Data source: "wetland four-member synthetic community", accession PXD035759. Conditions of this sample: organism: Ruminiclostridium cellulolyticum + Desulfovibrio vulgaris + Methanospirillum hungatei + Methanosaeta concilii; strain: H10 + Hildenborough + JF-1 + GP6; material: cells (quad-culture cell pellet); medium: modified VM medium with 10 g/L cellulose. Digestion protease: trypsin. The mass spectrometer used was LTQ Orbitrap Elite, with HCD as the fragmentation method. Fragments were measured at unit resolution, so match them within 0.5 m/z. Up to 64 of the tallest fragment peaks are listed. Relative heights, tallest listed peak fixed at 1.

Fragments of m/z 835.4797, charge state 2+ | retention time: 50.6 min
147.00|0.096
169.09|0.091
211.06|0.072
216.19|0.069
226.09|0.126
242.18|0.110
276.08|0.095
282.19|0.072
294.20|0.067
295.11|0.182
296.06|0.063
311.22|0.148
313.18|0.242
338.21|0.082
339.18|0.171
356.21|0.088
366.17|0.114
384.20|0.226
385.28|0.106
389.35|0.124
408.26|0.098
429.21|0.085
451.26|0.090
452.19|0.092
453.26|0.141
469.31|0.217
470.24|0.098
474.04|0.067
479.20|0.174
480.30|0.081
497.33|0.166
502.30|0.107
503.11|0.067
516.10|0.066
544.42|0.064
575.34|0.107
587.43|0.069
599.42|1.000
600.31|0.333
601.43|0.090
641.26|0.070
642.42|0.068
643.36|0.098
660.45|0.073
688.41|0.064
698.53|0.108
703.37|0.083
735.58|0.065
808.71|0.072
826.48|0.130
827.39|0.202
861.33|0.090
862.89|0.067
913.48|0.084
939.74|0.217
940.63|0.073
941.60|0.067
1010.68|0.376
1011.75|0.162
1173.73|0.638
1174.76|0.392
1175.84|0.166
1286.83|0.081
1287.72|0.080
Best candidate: ASGPAIYALQVPLLEK
Match confidence: 99%
PTMs: none
Formula: C78H128N18O22
Share of listed intensity explained: 60%
Cleavages seen: 11 of 15
From protein: Extracellular solute-binding protein family 5 (Ccel_1768, B8I2X6)
Location: 207-222
Measured neutral mass: 1668.945 Da
Residues whose order the peaks leave open: A1-G3, L9-Q10, E15-K16
Labelled peaks:
147.00|0.096 "none"
169.09|0.091 "none"
211.06|0.072 "none"
216.19|0.069 "b3"
226.09|0.126 "none"
242.18|0.110 "none"
276.08|0.095 "y2"
282.19|0.072 "none"
294.20|0.067 "none"
295.11|0.182 "b4-H2O"
296.06|0.063 "none"
311.22|0.148 "none"
313.18|0.242 "b4"
338.21|0.082 "none"
339.18|0.171 "none"
356.21|0.088 "a5"
366.17|0.114 "b5-H2O"
384.20|0.226 "b5"
385.28|0.106 "none"
389.35|0.124 "y3"
408.26|0.098 "none"
429.21|0.085 "none"
451.26|0.090 "none"
452.19|0.092 "none"
453.26|0.141 "none"
469.31|0.217 "a6"
470.24|0.098 "none"
474.04|0.067 "none"
479.20|0.174 "b6-H2O"
480.30|0.081 "none"
497.33|0.166 "b6"
502.30|0.107 "y4"
503.11|0.067 "none"
516.10|0.066 "none"
544.42|0.064 "none"
575.34|0.107 "none"
587.43|0.069 "y10^2+"
599.42|1.000 "y5"
600.31|0.333 "y5 iso1"
601.43|0.090 "none"
641.26|0.070 "none"
642.42|0.068 "none"
643.36|0.098 "none"
660.45|0.073 "b7"
688.41|0.064 "none"
698.53|0.108 "y6"
703.37|0.083 "a8"
735.58|0.065 "none"
808.71|0.072 "none"
826.48|0.130 "none"
827.39|0.202 "none"
861.33|0.090 "none"
862.89|0.067 "none"
913.48|0.084 "none"
939.74|0.217 "y8"
940.63|0.073 "y8 iso1"
941.60|0.067 "none"
1010.68|0.376 "y9"
1011.75|0.162 "y9 iso1"
1173.73|0.638 "y10"
1174.76|0.392 "y10 iso1"
1175.84|0.166 "none"
1286.83|0.081 "y11"
1287.72|0.080 "y11 iso1"